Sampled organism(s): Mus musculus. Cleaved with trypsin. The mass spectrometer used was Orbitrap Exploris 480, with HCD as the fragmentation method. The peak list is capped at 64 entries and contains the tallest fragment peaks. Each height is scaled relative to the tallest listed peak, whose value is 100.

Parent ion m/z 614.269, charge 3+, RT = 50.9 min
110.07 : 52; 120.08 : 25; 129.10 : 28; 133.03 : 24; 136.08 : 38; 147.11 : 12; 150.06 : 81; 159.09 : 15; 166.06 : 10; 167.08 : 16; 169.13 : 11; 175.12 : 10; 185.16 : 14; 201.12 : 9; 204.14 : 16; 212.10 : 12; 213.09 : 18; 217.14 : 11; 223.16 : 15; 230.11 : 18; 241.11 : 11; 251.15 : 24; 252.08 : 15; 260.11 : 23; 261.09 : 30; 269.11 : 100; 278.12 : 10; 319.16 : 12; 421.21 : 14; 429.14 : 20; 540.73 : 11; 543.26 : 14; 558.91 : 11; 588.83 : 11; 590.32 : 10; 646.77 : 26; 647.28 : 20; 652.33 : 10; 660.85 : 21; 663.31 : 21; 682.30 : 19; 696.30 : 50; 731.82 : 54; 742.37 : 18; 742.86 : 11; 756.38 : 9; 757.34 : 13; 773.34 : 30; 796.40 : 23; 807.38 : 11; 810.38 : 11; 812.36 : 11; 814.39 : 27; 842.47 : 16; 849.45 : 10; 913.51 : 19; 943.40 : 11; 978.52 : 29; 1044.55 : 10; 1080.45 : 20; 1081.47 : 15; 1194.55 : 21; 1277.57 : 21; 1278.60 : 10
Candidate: MHC(cam)SGLAWHPDVATQM (99%)
Mods: carbamidomethylation on C3
Formula: C78H117N23O23S3
Bond coverage: 9 of 15
Source protein: Protein transport protein Sec31A (Sec31a, Q3UPL0)
Position in protein: 214-229
Measured neutral mass: 1839.785 Da
Peptide ends: one end was not made by the enzyme
Residues the ladder does not order: M1-H2, G5-H9, P10-D11
Peak labels:
110.07 : 52 = H immonium; 120.08 : 25 = ?; 129.10 : 28 = ?; 133.03 : 24 = ?; 136.08 : 38 = ?; 147.11 : 12 = ?; 150.06 : 81 = y1; 159.09 : 15 = W immonium; 166.06 : 10 = ?; 167.08 : 16 = ?; 169.13 : 11 = ?; 175.12 : 10 = ?; 185.16 : 14 = ?; 201.12 : 9 = ?; 204.14 : 16 = ?; 212.10 : 12 = internal TQ-H2O; 213.09 : 18 = internal PD; 217.14 : 11 = ?; 223.16 : 15 = ?; 230.11 : 18 = internal TQ; 241.11 : 11 = a2; 251.15 : 24 = ?; 252.08 : 15 = ?; 260.11 : 23 = y2-H2O; 261.09 : 30 = y2-NH3; 269.11 : 100 = b2; 278.12 : 10 = y2; 319.16 : 12 = ?; 421.21 : 14 = ?; 429.14 : 20 = b3; 540.73 : 11 = b9^2+; 543.26 : 14 = ?; 558.91 : 11 = ?; 588.83 : 11 = ?; 590.32 : 10 = ?; 646.77 : 26 = b11^2+; 647.28 : 20 = ?; 652.33 : 10 = ?; 660.85 : 21 = ?; 663.31 : 21 = y12^2+; 682.30 : 19 = ?; 696.30 : 50 = b12^2+; 731.82 : 54 = b13^2+; 742.37 : 18 = ?; 742.86 : 11 = ?; 756.38 : 9 = ?; 757.34 : 13 = ?; 773.34 : 30 = b14-H2O^2+; 796.40 : 23 = ?; 807.38 : 11 = ?; 810.38 : 11 = ?; 812.36 : 11 = ?; 814.39 : 27 = ?; 842.47 : 16 = ?; 849.45 : 10 = ?; 913.51 : 19 = ?; 943.40 : 11 = ?; 978.52 : 29 = ?; 1044.55 : 10 = ?; 1080.45 : 20 = b9; 1081.47 : 15 = ?; 1194.55 : 21 = ?; 1277.57 : 21 = ?; 1278.60 : 10 = ?